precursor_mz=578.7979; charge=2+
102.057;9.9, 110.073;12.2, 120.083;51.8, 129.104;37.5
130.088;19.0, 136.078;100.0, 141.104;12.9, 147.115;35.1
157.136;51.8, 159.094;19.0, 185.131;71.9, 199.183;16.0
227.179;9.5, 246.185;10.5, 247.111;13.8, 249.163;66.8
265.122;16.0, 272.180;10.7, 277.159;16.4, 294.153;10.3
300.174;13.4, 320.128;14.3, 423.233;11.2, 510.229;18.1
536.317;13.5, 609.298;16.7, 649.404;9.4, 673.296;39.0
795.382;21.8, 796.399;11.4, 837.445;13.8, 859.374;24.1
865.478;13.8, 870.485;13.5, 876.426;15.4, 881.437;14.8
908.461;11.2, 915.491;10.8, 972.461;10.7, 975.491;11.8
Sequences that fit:
1. LALWYSEM(ox)K	high, 99%
Mods: oxidation on M8; Elemental formula: C54H81N11O15S; Calculated monoisotopic mass: 1155.5634 Da; Error: +15.4 ppm; Intensity explained: 58%; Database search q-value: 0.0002; Observed mass: 1155.581 Da; Order not shown by the fragments: L1-A2, S6-E7
Explained peaks: 147.115 [y1] | 294.153 [y2] | 510.229 [y4] | 673.296 [y5] | 859.374 [y6] | 972.461 [y7] | 185.131 [b2] | 129.104 [y1-H2O] | 130.088 [y1-NH3] | 609.298 [y5-CH4SO] | 795.382 [y6-CH4SO] | 908.461 [y7-CH4SO] | 157.136 [a2] | 272.180 [internal LW-CO] | 300.174 [internal LW] | 102.057 [E immonium] | 136.078 [Y immonium] | 159.094 [W immonium]
Probably mixed in: EYSEILFEK (2+, m/z 579.30): 423.233 [y3] | 536.317 [y4] | 649.404 [y5] | 865.478 [y7]

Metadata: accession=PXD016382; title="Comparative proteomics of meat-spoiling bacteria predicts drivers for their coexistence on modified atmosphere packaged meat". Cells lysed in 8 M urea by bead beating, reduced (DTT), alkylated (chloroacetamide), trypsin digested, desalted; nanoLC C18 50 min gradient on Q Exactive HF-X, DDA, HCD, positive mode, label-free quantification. Recorded for this sample: material: bacterial cells; medium: meat simulation medium; time: exponential growth phase. The proteins had been digested by trypsin. Fragmentation by HCD; spectra measured on Q Exactive HF-X.